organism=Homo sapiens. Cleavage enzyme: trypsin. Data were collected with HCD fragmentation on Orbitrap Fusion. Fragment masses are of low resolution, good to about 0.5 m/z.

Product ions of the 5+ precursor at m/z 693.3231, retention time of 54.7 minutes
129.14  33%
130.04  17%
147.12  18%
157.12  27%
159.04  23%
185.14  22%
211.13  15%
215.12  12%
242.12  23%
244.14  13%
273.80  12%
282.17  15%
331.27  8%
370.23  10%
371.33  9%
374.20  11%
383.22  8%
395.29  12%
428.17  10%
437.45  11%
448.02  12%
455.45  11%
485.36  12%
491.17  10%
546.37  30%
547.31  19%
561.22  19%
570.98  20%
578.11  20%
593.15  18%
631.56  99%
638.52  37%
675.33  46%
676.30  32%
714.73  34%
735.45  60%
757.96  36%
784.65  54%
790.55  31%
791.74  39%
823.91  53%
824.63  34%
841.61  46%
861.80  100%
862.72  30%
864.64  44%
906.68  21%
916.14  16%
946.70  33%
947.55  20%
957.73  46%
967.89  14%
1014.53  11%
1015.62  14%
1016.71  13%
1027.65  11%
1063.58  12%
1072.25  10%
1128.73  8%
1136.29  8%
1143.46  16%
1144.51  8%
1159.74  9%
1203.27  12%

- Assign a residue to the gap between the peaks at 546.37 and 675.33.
  The gap is 128.96, which matches glutamate (E), residue mass 129.04.

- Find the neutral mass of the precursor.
  3461.579 Da, from (m/z − 1.00728) × 5.

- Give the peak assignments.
  y2 +RR at 331.27, y4 +SQ at 546.37, y4(2+) at 273.80, y5 +E at 675.33, y7(2+) +TP at 437.45, y12(2+) at 735.45, y14(2+) +EE at 864.64, y15(2+) +W at 957.73, y17(3+) +DI at 714.73, y18(2+) +E at 1136.29, y18(3+) at 757.96, b2 +IQ at 242.12, b3 +Q at 370.23, b10 at 1063.58, b20(3+) at 791.74, y1-H2O at 157.12, immonium W at 159.04

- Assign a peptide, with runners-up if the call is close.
  IQQFDDGGSDEEDIWEEKHIAFTPESQRR - confident

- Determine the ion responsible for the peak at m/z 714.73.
  At m/z 714.73: y17(3+), corresponding to the last 17 residues (DIWEEKHIAFTPESQRR), charge 3+.

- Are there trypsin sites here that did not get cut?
  2, C-terminal to K18 and R28.

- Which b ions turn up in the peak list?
  b2, b3, b10 and b20.